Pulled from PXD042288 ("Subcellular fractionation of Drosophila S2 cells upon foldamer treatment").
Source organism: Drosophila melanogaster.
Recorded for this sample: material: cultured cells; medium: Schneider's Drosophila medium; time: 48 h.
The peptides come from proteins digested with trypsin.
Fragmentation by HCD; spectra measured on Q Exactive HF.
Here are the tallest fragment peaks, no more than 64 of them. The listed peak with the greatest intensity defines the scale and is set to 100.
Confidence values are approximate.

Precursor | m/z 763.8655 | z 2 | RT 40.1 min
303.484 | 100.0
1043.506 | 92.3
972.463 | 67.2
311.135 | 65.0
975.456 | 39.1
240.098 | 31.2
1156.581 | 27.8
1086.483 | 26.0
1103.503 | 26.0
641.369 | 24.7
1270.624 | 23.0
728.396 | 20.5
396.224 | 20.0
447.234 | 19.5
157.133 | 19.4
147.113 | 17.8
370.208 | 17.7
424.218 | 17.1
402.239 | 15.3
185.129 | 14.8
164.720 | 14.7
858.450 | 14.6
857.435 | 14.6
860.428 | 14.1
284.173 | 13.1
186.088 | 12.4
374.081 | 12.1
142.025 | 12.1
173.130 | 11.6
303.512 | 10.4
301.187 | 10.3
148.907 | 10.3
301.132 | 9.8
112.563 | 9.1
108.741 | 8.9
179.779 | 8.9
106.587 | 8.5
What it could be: {"[-17.0265]-QQALQDADQVYHK": 0.99}
PTMs: cyclisation to pyroglutamate on the N-terminus
Molecular formula: C66H99N19O23
Calculated monoisotopic mass: 1525.7161 Da
Error: +0.2 ppm
Species: Drosophila melanogaster
Measured neutral mass: 1525.716 Da
Residues the ladder does not order: Q1-Q2, A7-V10
Fragment assignments: 147.113 y1, 240.098 b2, 284.173 y2, 311.135 b3, 396.224 a4, 424.218 b4, 447.234 y3, 860.428 y7, 975.456 y8, 1086.483 y9-17, 1103.503 y9, 1270.624 y11-17
Another precursor seems to contribute: ALANLADESPAATGPK, charge 2, m/z 763.40; its peaks: 185.129 b2, 301.187 y3, 370.208 b4, 728.396 y8, 857.435 y9, 972.463 y10, 1043.506 y11, 1156.581 y12